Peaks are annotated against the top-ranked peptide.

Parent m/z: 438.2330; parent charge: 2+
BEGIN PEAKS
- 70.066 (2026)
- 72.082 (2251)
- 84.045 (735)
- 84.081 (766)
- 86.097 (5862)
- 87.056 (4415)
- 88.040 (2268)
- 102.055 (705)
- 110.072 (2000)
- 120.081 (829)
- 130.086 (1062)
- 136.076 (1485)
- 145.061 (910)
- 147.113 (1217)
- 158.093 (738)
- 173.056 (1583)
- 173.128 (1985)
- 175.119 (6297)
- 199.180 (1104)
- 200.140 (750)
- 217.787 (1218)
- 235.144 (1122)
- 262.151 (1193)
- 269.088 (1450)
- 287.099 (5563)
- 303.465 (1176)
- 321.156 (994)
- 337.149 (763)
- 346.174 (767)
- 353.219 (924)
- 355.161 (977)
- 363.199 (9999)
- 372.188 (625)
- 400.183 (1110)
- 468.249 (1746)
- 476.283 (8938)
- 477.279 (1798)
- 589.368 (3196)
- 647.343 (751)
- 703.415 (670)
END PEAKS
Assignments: 86.097: imm. L/I; 87.056: imm. N; 88.040: a1; 145.061: a2; 158.093: y1-NH3; 173.056: b2; 175.119: y1; 262.151: y2; 269.088: b3-H2O; 287.099: b3; 346.174: y3-NH3; 363.199: y3; 372.188: a4; 400.183: b4; 476.283: y4; 589.368: y5; 703.415: y6
Plausible peptides:
1. DGNLITSR	almost certain, 98%
Calculated monoisotopic mass: 874.4508 Da
Precursor error: +0.7 ppm
Share of listed intensity explained: 66%
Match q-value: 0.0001
Observed mass: 874.451 Da
Residues whose order the peaks leave open: D1-G2

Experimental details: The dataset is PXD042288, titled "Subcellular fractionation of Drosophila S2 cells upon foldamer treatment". The specimen is from Drosophila melanogaster. Experimental condition: material: cultured cells; medium: Schneider's Drosophila medium; time: 48 h. Protease for the digest: trypsin. The fragmentation method was HCD, and the measurements were made on Q Exactive HF.